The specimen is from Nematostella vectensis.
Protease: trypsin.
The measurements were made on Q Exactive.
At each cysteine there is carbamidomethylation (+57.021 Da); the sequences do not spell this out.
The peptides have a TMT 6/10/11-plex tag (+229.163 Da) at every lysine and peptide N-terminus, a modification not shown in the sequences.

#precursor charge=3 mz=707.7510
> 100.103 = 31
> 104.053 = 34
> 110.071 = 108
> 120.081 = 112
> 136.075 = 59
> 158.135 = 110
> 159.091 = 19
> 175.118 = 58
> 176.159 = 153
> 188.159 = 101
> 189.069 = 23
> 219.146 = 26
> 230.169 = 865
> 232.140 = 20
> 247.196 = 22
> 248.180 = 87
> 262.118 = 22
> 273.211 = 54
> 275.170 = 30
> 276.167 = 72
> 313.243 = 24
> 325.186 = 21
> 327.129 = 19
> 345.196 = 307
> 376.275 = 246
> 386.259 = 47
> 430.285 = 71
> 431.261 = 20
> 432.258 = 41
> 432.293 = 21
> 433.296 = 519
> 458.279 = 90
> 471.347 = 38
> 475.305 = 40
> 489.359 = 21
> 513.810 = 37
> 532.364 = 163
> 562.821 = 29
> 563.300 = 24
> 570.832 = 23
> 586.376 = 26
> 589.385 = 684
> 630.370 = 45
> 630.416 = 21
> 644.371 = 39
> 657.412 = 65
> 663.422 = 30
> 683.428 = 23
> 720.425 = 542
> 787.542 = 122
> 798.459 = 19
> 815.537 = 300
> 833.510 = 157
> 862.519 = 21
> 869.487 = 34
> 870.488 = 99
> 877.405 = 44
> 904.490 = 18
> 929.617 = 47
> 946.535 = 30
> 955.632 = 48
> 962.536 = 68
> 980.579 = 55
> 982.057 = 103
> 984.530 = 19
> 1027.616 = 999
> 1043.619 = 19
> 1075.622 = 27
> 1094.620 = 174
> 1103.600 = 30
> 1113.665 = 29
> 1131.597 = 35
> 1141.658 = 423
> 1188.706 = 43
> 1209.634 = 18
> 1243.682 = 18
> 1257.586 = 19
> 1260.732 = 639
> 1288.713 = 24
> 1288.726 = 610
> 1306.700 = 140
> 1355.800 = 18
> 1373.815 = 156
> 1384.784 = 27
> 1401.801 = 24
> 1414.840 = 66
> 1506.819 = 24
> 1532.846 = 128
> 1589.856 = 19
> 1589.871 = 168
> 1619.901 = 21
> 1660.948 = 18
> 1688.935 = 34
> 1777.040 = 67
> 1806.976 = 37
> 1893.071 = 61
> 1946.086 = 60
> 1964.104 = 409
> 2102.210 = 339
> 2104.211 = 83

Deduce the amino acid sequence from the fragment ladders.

Converting the precursor at m/z 707.7510 (3+) to neutral mass gives 2120.231 Da.

y-ion ladder, read starting at the C-terminus, from H2O plus a proton (19.018):
y1 376.275: +357.257 = K(+229.16)
y2 433.296: +57.021 = G
y3 532.364: +99.068 = V
y4 589.385: +57.021 = G
y5 720.425: +131.040 = M
y6 833.510: +113.085 = L/I
y7 980.579: +147.069 = F
y8 1094.620: +114.041 = N
y10 1306.700: +212.080 = perhaps D + P (order unknown)
y12 1777.040: +470.340 = perhaps K(+229.16) + L/I (order unknown)
Remainder from the last y ion to MH+: 344.20 = D with the terminal +229.16

b series, read from the N-terminus, beginning at a proton (1.007):
b1 345.196: +344.189 = D with the terminal +229.16
b2 458.279: +113.083 = L/I
b3 815.537: +357.258 = K(+229.16)
b5 1027.616: +212.079 = perhaps D + P (order unknown)
b6 1141.658: +114.042 = N
b7 1288.726: +147.068 = F
b8 1401.801: +113.075 = L/I
b9 1532.846: +131.045 = M
b10 1589.871: +57.025 = G
b11 1688.935: +99.064 = V
From the last b ion to the whole peptide (MH+ - H2O): 414.29 = perhaps G + K(+229.16) (order unknown)

Combined: DLK[212.079]NFLMGVGK. These steps give only the mass of each gap. Read L as L or I.

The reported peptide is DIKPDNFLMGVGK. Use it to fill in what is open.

PD accounts for the 212.079 gap (calc. 212.080).
The peptide's calculated mass is 2120.227 Da.

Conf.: 0.99
Annotated peaks:
y1	376.275
y2	433.296
y3	532.364
y4	589.385
y5	720.425
y6	833.510
y7	980.579
y8	1094.620
y10	1306.700
y12	1777.040
b1	345.196
b2	458.279
b3	815.537
b5	1027.616
b6	1141.658
b7	1288.726
b8	1401.801
b9	1532.846
b10	1589.871
b11	1688.935
b6-NH3(2+)	562.821
b8-NH3	1384.784
a2	430.285
a3	787.542
a6	1113.665
a7	1260.732
a8	1373.815
a11	1660.948
int. MG	189.069
int. NF	262.118
int. PDN	327.129
int. IK	471.347
int. IKPD	683.428
immonium M	104.053
immonium F	120.081
tag ion	230.169